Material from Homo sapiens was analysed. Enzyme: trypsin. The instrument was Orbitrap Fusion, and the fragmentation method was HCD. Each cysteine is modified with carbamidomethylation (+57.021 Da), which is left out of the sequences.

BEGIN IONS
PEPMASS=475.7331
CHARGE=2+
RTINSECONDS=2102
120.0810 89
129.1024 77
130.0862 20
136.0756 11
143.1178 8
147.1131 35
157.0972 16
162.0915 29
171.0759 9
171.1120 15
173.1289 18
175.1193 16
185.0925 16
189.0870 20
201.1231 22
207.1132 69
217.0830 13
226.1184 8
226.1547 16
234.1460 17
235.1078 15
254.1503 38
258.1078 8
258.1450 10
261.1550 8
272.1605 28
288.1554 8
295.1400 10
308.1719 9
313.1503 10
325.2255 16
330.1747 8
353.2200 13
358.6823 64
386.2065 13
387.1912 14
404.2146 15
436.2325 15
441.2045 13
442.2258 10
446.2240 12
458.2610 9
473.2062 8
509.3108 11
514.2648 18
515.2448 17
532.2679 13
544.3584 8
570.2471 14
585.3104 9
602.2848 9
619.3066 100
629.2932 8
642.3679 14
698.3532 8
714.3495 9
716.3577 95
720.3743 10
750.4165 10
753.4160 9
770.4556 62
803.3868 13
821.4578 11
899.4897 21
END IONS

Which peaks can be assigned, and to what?
mz,ion
147.11,y1
404.21,y3
532.27,y4
619.31,y5
716.36,y6
358.68,y6++
803.39,y7
235.11,b2
129.10,y1-H2O
130.09,y1-NH3
258.15,y2-H2O
386.21,y3-H2O
387.19,y3-NH3
514.26,y4-H2O
515.24,y4-NH3
698.35,y6-H2O
207.11,a2
157.10,int SP-CO
185.09,int SP
258.11,int QE
295.14,int PSQ-H2O
313.15,int PSQ
120.08,imm(F)

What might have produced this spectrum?
FSPSQQEK
Est. probability: 99%

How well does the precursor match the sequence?
Computed m/z 475.7325, giving +1.2 ppm error.

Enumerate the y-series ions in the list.
y1, y3, y4, y5, y6 and y7.

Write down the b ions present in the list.
b2.